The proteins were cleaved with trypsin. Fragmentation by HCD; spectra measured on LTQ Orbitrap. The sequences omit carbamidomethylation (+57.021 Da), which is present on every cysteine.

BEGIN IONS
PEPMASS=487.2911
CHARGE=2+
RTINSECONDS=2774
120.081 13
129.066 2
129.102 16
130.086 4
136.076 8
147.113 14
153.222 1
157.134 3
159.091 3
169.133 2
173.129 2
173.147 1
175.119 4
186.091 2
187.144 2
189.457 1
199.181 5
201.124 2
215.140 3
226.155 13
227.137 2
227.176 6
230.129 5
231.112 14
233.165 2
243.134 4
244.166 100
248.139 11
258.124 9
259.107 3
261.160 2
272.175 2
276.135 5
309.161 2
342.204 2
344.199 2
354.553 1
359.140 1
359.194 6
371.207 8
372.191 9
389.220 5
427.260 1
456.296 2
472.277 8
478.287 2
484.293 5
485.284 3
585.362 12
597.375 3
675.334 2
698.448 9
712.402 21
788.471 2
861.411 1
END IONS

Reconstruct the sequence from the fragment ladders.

Neutral precursor mass: 972.568 Da, from m/z 487.2911 at charge 2+.

y series, read from the C-terminus, beginning at water plus a proton (19.018):
y1 147.113: +128.095 = K
y2 244.166: +97.053 = P
y3 359.194: +115.028 = D
y4 472.277: +113.083 = L/I
y5 585.362: +113.085 = L/I
y6 698.448: +113.086 = L/I
Remainder from the last y ion to MH+: 275.13 = a gap, perhaps F + Q, or K + M(+15.99)

b fragments, read from the N-terminus, starting with one proton (1.007):
b2 276.135: +275.128 = a gap, perhaps F + Q, or K + M(+15.99)
b3 389.220: +113.085 = L/I

Result: [gap 275.128]LLLDPK, incomplete where a mass is shown. Leu and Ile weigh the same, so both are written L.

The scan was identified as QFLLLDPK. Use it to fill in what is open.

275.128 Da is QF, whose residues add up to 275.127.
The whole peptide comes to 972.564 Da, against 972.568 measured.

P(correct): 99%
Interpreted peaks:
mz,ion
244.166,y2
712.402,b6-H2O
129.102,y1-H2O
147.113,y1
120.081,immonium F
226.155,y2-H2O
585.362,y5
248.139,a2
372.191,b3-NH3
258.124,b2-H2O
698.448,y6
371.207,b3-H2O
472.277,y4
359.194,y3
227.176,internal-LL
199.181,internal-LL-CO
276.135,b2
389.220,b3
484.293,b4-H2O
130.086,y1-NH3
259.107,b2-NH3
597.375,b5-H2O
478.287,prec-H2O^2+
342.204,internal-LLD
261.160,internal-FL
227.137,y2-NH3
233.165,internal-FL-CO